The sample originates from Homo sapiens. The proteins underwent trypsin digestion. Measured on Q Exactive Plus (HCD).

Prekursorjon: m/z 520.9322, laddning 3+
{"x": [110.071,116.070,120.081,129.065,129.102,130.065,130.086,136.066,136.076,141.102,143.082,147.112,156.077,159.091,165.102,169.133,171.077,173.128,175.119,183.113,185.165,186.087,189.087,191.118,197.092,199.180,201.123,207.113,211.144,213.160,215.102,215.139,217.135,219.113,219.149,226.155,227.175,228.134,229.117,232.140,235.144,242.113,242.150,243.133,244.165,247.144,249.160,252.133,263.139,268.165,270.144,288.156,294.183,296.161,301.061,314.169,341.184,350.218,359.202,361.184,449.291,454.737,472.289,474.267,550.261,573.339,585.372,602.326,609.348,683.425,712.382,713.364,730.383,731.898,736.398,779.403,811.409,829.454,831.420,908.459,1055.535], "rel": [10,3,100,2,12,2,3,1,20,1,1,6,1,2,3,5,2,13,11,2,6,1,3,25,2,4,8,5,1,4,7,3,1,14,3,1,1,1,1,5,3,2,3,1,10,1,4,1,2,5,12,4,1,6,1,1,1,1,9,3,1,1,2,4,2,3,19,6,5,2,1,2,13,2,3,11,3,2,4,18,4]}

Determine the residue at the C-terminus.
R, arginine.

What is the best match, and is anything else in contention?
FASTVFPSDHIPSR
Conf.: secure

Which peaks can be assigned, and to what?
imm(H) 110.071
imm(F) 120.081
internal ST-H2O 171.077
internal TV-CO 173.128
y1 175.119
internal TV-H2O 183.113
internal ST 189.087
a2 191.118
internal TV 201.123
internal IP 211.144
b2 219.113
internal VF-CO 219.149
y4-NH3²⁺ 228.134
internal VF 247.144
internal STV-H2O 270.144
internal STV 288.156
y3 359.202
y8²⁺ 454.737
y4 472.289
internal PSDHI 550.261
y5 609.348
y7 811.409
y8 908.459
y9 1055.535